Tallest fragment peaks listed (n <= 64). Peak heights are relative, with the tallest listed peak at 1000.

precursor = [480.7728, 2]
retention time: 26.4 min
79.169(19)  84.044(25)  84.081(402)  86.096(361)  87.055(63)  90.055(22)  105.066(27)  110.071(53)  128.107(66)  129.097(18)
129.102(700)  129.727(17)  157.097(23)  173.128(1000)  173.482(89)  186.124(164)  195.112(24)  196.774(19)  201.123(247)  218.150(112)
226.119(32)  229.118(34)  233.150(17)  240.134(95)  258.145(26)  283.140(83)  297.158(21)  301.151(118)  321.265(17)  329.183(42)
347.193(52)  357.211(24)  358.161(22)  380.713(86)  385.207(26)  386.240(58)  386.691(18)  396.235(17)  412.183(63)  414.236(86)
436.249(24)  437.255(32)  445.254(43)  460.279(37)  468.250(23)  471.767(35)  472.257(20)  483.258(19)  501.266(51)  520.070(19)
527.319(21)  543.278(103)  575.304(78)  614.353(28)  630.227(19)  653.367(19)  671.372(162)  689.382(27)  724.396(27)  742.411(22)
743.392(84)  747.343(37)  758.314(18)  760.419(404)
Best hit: SIGKDIEKA
Confidence: 0.99
Chemical formula: C41H73N11O15; Calculated monoisotopic mass: 959.5288 Da; Species: Homo sapiens; Measured neutral mass: 959.531 Da; Order taken from the database: none
Fragment matches:
mz,ion
173.128,a2
760.419,y7
84.081,Imm-K-NH3
86.096,Imm-L/I
201.123,b2
186.124,GK internal
301.151,GKD internal
218.150,y2
240.134,b3-H2O
414.236,IGKD internal
380.713,y7(2+)
743.392,b7
575.304,y5
386.240,b4
347.193,y3
501.266,b5
329.183,y3-H2O
460.279,y4
471.767,precursor-H2O(2+)
229.118,DI internal
437.255,y8(2+)
614.353,b6
258.145,b3
84.044,Imm-E-H2O
357.211,KDI internal
436.249,b8(2+)
358.161,DIE internal
742.411,y7-H2O
90.055,y1
472.257,precursor-NH3(2+)
483.258,b5-H2O

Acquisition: The sample under study is from Homo sapiens. Conditions of this sample: run type: fraction series; strain: SK-N-MC expressing HLA-A*02:01; material: cells; health: Ewing sarcoma; treatment: interferon gamma; dose: 100 IU/mL; time: 24 h; extract: HLA class I peptides (bb7.2 immunoprecipitation); fraction: 1. No protease was added before measurement. How were the spectra acquired? On Orbitrap Fusion, using HCD.